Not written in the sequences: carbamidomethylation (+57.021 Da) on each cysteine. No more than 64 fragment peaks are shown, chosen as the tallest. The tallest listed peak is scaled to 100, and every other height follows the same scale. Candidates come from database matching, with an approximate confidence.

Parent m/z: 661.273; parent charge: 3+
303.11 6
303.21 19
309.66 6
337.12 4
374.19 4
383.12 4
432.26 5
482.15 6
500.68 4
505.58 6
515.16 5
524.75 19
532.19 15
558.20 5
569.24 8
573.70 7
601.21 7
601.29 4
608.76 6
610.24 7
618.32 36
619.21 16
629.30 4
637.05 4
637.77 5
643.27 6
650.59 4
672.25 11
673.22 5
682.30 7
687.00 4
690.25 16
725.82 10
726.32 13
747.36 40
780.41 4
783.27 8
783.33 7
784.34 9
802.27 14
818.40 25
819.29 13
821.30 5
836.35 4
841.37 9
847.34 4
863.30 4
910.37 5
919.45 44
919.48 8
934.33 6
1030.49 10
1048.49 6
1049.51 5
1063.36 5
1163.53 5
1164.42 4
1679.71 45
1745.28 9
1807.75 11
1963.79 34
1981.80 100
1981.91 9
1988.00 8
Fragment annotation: 303.21 [y2+], 309.66 [y5++], 432.26 [y3+], 515.16 [b4-H2O+], 524.75 [y9++], 601.29 [y5-NH3+], 618.32 [y5+], 637.77 [y11-NH3++], 673.22 [b6-H2O+], 747.36 [y6+], 802.27 [b7-H2O+], 818.40 [y7+], 919.45 [y8+], 934.33 [b8+], 1030.49 [y9-H2O+], 1048.49 [y9+], 1063.36 [b9+], 1164.42 [b10+], 1981.80 [prec+]
Sequence: (+27.99)-M(+15.99)QNDSAENETAEGEEKR
Confidence in the match: doubtful, 25%
Close rivals: M(+15.99)QNDS(+27.99)AENETAEGEEKR (doubtful, 10%)
Localization is not certain.
Observed mass: 1980.797 Da

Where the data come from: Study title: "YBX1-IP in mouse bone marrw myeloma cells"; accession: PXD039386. The biological source of the sample is Mus musculus. Sample details: material: bone marrow myeloma cells; treatment: immunoprecipitation with anti-YBX1 antibody; extract: YBX1 immunoprecipitate, in-gel trypsin digest. Peptides were generated by digestion with trypsin. Acquisition: CID on Q Exactive HF.